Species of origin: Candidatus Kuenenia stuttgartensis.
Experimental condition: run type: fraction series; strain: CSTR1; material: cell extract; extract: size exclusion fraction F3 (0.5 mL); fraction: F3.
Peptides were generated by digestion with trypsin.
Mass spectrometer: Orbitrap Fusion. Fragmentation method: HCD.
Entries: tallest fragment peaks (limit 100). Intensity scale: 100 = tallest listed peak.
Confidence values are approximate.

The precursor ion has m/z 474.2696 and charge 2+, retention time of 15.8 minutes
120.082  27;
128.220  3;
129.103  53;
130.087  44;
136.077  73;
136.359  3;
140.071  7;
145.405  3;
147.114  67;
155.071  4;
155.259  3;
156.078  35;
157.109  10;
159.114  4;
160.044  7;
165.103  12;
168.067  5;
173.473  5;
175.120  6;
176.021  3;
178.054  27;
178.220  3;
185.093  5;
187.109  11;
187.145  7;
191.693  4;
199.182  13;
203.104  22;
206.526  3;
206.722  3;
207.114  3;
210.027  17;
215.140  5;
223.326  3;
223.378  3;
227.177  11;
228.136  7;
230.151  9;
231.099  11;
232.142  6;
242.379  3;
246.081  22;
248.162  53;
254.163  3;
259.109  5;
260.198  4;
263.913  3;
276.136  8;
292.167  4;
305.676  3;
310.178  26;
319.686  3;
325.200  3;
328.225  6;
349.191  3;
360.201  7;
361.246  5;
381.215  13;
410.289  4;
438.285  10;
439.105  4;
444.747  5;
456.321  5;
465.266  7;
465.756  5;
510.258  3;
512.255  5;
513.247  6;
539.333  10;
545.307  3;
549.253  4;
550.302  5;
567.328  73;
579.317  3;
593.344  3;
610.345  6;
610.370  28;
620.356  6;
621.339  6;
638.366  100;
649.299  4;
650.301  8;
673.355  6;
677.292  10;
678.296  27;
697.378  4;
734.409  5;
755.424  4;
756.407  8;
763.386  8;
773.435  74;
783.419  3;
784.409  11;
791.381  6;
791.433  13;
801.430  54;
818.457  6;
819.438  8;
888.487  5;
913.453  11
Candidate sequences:
#1 RPALEAYK	0.99
Modifications: none | Elemental formula: C43H70N12O12 | Calculated monoisotopic mass: 946.5236 Da | Error: +1.1 ppm | Bond coverage: 7 of 7 | Species: Kuenenia stuttgartiensis | Measured neutral mass: 946.525 Da | Order taken from the database: none
Explained peaks:
y1-18: 129.103
y1-17: 130.087
Y immonium: 136.077
y1: 147.114
b2: 254.163
y2-18: 292.167
y2: 310.178
b6^2: 319.686
b3: 325.200
y3: 381.215
a4: 410.289
b4: 438.285
precursor-18^2: 465.266
precursor-17^2: 465.756
y4: 510.258
a5: 539.333
b5-17: 550.302
b5: 567.328
a6: 610.370
b6-18: 620.356
b6-17: 621.339
b6: 638.366
a7: 773.435
b7-18: 783.419
b7-17: 784.409
y7: 791.433
b7: 801.430